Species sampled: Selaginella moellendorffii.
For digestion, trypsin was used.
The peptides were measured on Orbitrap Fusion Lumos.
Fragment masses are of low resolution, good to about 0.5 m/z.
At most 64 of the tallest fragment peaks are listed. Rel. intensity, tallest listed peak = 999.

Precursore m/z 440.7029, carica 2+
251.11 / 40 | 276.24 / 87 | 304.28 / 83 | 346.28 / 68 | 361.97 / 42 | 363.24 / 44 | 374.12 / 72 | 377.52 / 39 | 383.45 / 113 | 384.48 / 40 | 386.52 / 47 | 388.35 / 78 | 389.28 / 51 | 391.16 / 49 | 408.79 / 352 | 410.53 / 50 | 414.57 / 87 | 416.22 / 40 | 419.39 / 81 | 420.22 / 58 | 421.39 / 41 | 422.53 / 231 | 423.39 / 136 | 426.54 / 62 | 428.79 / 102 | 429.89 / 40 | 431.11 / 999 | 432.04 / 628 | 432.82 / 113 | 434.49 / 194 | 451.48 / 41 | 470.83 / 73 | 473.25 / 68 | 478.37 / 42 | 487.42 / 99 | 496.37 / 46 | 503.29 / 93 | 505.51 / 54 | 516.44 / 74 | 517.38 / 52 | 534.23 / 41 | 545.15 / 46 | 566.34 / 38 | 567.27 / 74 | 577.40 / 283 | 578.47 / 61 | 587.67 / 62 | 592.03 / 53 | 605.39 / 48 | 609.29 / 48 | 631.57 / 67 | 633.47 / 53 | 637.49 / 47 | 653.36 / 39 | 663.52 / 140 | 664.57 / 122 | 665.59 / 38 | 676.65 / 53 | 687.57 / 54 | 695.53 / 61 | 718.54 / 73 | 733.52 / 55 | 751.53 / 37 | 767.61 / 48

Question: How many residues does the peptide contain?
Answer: A total of 7 residues.

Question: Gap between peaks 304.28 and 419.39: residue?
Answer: The gap amounts to 115.11; the matching residue is aspartate (D) at residue mass 115.03.

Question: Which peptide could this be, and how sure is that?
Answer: M[Oxidation]GVDWTR
Assignment confidence: 95%

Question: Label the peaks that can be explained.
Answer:
mz,ion
276.24,y2 or a3
304.28,b3
419.39,b4
577.40,y4
578.47,y4 13C
605.39,b5
733.52,y6

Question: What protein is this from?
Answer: Glycoside hydrolase family 1 protein (SELMODRAFT_183972, D8SZ06), residues 195 to 201; number of other genes with the same peptide: 1.